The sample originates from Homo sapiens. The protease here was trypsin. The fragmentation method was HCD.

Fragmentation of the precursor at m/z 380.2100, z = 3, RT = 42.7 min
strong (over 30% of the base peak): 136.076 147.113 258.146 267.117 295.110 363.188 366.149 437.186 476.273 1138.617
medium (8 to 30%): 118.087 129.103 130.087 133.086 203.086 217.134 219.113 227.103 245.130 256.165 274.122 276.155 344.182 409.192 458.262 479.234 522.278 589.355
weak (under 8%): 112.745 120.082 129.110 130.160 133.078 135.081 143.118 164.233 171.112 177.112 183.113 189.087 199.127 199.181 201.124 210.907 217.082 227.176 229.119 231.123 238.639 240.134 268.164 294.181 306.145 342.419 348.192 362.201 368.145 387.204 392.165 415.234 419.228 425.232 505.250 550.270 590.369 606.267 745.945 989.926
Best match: YMAAIILSEK
P(correct): 0.99
Modifications: none | Calculated monoisotopic mass: 1137.6104 Da | Share of listed intensity explained: 76% | Taxon: Homo sapiens | Observed mass: 1137.608 Da
Interpreted peaks: y1-18 (129.103), y1-17 (130.087), immonium Y (136.076), y1 (147.113), LS-18 internal (183.113), SE-28 internal (189.087), II-28 internal (199.181), LS internal (201.124), MA internal (203.086), SE internal (217.082), II internal (227.176), y4(2+) (238.639), AAI internal (256.165), y2-18 (258.146), a2 (267.117), MAA internal (274.122), y2 (276.155), b2 (295.110), y3 (363.188), b3 (366.149), MAAI internal (387.204), a4 (409.192), b4 (437.186), y4-18 (458.262), y4 (476.273), a5 (522.278), b5 (550.270), y5 (589.355), prec (1138.617)